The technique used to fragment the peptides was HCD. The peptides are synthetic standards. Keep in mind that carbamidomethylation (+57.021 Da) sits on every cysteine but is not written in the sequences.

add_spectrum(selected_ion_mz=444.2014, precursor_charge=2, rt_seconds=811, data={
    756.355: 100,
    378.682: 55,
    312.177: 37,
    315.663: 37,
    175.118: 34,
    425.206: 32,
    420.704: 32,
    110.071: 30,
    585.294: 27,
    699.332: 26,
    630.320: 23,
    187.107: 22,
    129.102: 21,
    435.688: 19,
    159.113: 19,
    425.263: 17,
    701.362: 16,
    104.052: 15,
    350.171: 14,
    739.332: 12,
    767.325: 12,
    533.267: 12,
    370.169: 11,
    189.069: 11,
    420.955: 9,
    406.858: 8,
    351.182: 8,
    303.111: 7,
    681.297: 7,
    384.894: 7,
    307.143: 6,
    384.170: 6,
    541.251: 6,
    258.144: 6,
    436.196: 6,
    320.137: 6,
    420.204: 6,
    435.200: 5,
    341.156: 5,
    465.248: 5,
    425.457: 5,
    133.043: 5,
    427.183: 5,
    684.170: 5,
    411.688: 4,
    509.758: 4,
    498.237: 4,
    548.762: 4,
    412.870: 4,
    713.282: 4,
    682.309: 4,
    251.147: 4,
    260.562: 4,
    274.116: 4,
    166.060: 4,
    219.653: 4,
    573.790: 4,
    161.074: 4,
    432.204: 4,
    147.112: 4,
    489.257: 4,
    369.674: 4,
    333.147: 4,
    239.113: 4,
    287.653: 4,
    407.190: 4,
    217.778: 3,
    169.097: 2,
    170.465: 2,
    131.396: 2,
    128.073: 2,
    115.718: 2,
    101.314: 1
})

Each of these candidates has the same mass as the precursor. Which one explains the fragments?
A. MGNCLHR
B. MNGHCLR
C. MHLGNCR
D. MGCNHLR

Candidate A, MGNCLHR. In terms of matched b and y ions, the counts are 11 for A, 6 for B, 4 for C and 8 for D.

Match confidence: high
Ion assignments: Imm-M at 104.052; Imm-H at 110.071; Imm-C(cam) at 133.043; a2 at 161.074; y1 at 175.118; b2 at 189.069; b3 at 303.111; y2 at 312.177; y5(2+) at 350.171; y6-NH3(2+) at 370.169; y6(2+) at 378.682; y3 at 425.263; prec-H2O(2+) at 435.200; prec-NH3(2+) at 435.688; y4 at 585.294; y5-NH3 at 682.309; y5 at 699.332; b6 at 713.282; y6-NH3 at 739.332; y6 at 756.355